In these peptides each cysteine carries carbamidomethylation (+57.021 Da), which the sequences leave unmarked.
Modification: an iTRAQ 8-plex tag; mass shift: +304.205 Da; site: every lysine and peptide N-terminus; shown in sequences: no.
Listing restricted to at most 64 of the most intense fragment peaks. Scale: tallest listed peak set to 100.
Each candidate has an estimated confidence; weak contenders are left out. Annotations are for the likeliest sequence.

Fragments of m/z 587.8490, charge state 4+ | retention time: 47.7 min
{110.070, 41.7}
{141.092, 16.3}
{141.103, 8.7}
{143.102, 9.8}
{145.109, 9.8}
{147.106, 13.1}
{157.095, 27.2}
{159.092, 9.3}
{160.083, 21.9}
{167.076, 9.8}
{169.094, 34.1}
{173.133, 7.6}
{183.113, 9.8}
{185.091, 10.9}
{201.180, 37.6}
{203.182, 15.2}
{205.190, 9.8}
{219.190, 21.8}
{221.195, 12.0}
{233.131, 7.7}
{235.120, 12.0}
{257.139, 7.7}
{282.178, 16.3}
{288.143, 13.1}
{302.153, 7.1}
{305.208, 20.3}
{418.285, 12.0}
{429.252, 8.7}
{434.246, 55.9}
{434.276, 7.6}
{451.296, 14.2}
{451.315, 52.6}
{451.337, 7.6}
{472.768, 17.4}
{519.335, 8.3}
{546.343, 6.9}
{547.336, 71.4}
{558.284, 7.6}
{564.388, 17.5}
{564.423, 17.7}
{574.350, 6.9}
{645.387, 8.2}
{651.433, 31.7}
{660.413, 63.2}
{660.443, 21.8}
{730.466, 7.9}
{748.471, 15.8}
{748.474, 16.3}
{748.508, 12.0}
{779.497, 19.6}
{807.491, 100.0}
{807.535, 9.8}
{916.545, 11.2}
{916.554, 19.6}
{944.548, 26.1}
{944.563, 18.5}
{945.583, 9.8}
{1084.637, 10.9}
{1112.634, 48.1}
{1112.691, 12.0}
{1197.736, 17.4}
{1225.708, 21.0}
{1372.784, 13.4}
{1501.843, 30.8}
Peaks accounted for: y1 (451.32), y2 (564.39), y3 (651.43), y4 (748.47), b1 (434.25), b2 (547.34), b3 (660.41), b4 (807.49), b5 (944.55), b5²⁺ (472.77), b7 (1112.63), b8 (1225.71), b9 (1372.78), b10 (1501.84), y4-H2O (730.47), y9-H2O²⁺ (645.39), a2 (519.34), a4 (779.50), a5 (916.55), a7 (1084.64), internal PS-CO (157.10), internal PS (185.09), internal PAL (282.18), imm. H (110.07)
Sequence: ELLFHPALFEVPSLK (99%)
Modified residues: only the fixed ones
Chemical formula: C99[13C]14H178N24[15N]2O27
Theoretical neutral mass: 2347.3765 Da
Precursor error: -4.1 ppm
Matched intensity: 58%
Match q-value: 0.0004
Species: Mus musculus
Stretches of unproven order: P6-A7

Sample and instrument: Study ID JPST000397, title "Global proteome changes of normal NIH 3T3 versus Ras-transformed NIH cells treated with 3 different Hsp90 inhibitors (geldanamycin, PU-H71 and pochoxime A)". The sample under study is from Mus musculus. Recorded for this sample: material: cultured fibroblast cells; time: 24 h treatment; medium: DMEM with 10% fetal bovine serum; mixed in run: normal NIH-3T3 and Ras-transformed NIH-3T3 cells treated with vehicle (DMSO), geldanamycin, PU-H71 or pochoxime A. enzyme=trypsin. MS instrument: TripleTOF 5600.